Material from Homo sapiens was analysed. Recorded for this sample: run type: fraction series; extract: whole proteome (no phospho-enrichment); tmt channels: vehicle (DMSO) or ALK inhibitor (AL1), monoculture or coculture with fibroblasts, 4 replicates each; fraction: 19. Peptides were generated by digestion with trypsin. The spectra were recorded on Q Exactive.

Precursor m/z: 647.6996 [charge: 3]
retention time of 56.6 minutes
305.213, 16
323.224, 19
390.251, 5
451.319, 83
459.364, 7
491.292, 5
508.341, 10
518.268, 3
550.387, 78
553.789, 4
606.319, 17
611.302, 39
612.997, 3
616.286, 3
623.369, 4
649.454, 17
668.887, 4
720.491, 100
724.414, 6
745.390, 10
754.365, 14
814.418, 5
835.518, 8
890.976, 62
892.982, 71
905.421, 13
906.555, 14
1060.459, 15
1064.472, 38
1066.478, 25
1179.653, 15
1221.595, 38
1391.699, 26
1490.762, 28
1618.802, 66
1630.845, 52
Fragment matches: 305.213: whole tag; 451.319: y1; 491.292: b1; 518.268: b5²⁺; 550.387: y2; 553.789: b6²⁺; 606.319: b2; 611.302: b7²⁺; 649.454: y3; 720.491: y4; 745.390: b3-NH3; 835.518: y5; 905.421: b4-NH3; 906.555: y6; 1221.595: b7; 1391.699: b9; 1490.762: b10
Likeliest peptide: [+304.2071]-WDRC[+57.0215]LADAVVK[+304.2071] (99%)
Modifications: a TMTpro tag on the N-terminus, carbamidomethylation on C4 and a TMTpro tag on K11 | Monoisotopic mass: 1940.0799 Da | Precursor mass error: -1.5 ppm | Share of listed intensity explained: 54% | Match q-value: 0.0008 | Source protein: MICOS complex subunit MIC10 (MICOS10, Q5TGZ0) | Position in protein: 10-20 | Species: Homo sapiens | Measured neutral mass: 1940.077 Da | Residues whose order the peaks leave open: R3-L5